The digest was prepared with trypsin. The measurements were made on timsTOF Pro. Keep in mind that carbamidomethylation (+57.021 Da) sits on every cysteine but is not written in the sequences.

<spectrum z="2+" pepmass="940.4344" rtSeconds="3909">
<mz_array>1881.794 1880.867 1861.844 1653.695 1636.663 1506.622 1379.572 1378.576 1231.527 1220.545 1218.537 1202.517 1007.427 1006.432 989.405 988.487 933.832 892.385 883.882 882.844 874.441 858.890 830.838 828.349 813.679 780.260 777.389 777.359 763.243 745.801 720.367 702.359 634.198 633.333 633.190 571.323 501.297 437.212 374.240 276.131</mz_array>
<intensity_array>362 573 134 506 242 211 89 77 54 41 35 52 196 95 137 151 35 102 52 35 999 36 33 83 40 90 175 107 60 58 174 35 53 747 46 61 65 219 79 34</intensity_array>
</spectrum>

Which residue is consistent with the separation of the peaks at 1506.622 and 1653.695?
With a residue mass of 147.068, phenylalanine (F) matches the gap of 147.073.

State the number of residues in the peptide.
Length: 16 residues.

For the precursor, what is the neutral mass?
From (m/z − 1.00728) × 2 we get 1878.854 Da.

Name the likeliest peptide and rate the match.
{"IIFQCDDNPGSPVFDR": "99%"}

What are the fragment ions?
374.240 is b3, 437.212 is y3, 633.333 is y5, 702.359 is y6-H2O, 720.367 is y6, 777.359 is b6, 777.389 is y7, 874.441 is y8, 883.882 is y15 2+, 892.385 is b7, 988.487 is y9, 989.405 is b8-NH3, 1006.432 is b8, 1218.537 is y11, 1378.576 is y12, 1379.572 is y12 13C, 1506.622 is y13, 1636.663 is y14-NH3, 1653.695 is y14

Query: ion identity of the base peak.
m/z 874.441 is assigned as y8, that is, the last 8 residues (PGSPVFDR), charge 1+.